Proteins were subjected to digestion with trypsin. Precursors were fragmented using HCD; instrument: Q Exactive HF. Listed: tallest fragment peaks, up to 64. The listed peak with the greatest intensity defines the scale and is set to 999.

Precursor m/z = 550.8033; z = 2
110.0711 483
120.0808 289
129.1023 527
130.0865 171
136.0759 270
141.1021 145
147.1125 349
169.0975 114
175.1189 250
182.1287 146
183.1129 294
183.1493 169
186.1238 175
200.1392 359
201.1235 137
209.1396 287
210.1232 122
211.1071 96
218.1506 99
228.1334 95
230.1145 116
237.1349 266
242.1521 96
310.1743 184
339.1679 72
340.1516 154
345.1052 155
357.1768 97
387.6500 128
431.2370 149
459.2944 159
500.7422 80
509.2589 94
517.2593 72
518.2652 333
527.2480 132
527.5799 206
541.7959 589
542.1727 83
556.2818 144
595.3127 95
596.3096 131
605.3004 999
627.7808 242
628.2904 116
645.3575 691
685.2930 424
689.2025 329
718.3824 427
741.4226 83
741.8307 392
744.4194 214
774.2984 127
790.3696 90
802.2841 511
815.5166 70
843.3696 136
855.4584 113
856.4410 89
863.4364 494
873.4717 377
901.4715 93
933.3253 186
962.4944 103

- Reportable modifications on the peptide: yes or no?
  Modifications to report: none.

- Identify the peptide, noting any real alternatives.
  QVEVGELQAK (0.99)

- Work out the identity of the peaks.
  147.1125: y1, 218.1506: y2, 459.2944: y4, 645.3575: y6, 744.4194: y7, 873.4717: y8, 228.1334: b2, 357.1768: b3, 129.1023: y1-H2O, 130.0865: y1-NH3, 201.1235: y2-NH3, 855.4584: y8-H2O, 856.4410: y8-NH3, 210.1232: b2-H2O, 211.1071: b2-NH3, 339.1679: b3-H2O, 340.1516: b3-NH3, 200.1392: a2, 541.7959: parent-H2O++
Probable co-eluting peptide: DC(+57.02)HEM(+15.99)LMISSGQAR, 3+, precursor 550.90. Ions: 175.1189: y1, 431.2370: y4, 518.2652: y5, 605.3004: y6, 689.2025: b5, 718.3824: y7, 802.2841: b6, 933.3253: b7